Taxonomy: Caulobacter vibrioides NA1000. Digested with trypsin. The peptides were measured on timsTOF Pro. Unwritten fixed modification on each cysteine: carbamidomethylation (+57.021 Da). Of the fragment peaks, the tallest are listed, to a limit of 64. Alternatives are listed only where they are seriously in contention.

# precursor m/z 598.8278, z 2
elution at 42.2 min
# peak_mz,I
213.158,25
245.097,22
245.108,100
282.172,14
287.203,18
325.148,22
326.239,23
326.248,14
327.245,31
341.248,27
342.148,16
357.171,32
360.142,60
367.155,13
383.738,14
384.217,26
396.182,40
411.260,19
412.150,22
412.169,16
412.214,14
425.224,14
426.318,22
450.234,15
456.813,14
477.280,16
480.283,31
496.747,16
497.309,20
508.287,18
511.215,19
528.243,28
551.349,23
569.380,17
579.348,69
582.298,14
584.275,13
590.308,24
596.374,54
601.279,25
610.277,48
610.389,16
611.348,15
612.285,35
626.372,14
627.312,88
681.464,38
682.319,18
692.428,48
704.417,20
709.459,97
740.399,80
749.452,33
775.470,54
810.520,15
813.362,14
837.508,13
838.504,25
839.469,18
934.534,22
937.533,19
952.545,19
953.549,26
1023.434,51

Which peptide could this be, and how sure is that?
VILVGNLGADPE (secure)

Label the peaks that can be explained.
b7 = 709.459; b6-NH3 = 579.348; y3 = 360.142; b6 = 596.374; b7-NH3 = 692.428; a7 = 681.464; b8-NH3 = 749.452; b2 = 213.158; y6 = 601.279; prec-NH3²⁺ = 590.308; b10-H2O = 934.534; b10 = 952.545; b3 = 326.248; b9 = 837.508

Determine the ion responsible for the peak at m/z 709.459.
Peak m/z 709.459 -> b7: the first 7 residues (VILVGNL), charge 1+.

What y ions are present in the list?
y3 and y6.